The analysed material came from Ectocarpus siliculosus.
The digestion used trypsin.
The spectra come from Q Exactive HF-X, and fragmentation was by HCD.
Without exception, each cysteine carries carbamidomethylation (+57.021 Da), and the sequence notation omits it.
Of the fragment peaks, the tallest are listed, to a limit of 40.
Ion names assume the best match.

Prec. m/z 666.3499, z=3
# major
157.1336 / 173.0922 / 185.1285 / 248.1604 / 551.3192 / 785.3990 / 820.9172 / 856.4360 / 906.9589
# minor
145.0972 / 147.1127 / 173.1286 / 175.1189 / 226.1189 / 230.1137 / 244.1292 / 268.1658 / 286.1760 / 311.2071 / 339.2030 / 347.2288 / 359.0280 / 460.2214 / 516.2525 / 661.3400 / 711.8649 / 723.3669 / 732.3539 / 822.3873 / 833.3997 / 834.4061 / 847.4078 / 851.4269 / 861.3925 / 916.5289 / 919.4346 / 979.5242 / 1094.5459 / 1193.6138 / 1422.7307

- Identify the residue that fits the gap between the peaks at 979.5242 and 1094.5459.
  For a gap of 115.0217, the match is aspartate (D), with residue mass 115.0269.

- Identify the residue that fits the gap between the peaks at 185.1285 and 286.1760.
  With a residue mass of 101.0477, threonine (T) matches the gap of 101.0475.

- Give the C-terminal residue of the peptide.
  Lysine [K].

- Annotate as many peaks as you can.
  147.1127 -> y1 +K, 248.1604 -> y2 +T, 347.2288 -> y3 +V, 551.3192 -> y5 +GF, 723.3669 -> y7 +GD, 851.4269 -> y8 +Q, 979.5242 -> y9 +K, 1094.5459 -> y10 +D, 1193.6138 -> y11 +V, 661.3400 -> y12^2+ +Q, 1422.7307 -> y13 +T, 711.8649 -> y13^2+, 785.3990 -> y14^2+ +F, 820.9172 -> y15^2+ +A, 856.4360 -> y16^2+ +A, 906.9589 -> y17^2+ +T, 185.1285 -> b2 +AL, 286.1760 -> b3 +T, 834.4061 -> y8-NH3, 268.1658 -> b3-H2O, 339.2030 -> b4-H2O, 157.1336 -> a2, 145.0972 -> internal TA-CO, 173.0922 -> internal TA, 230.1137 -> internal TQ, 244.1292 -> internal DK

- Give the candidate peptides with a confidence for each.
  ALTAAFTQVDKQGDGFVTK 99%

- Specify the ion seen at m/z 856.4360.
  At m/z 856.4360 the ion is y16^2+, which denotes the last 16 residues (AAFTQVDKQGDGFVTK), charge 2+.

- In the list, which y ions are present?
  y1, y2, y3, y5, y7, y8, y9, y10, y11, y12, y13, y14, y15, y16 and y17.

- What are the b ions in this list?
  b2 and b3.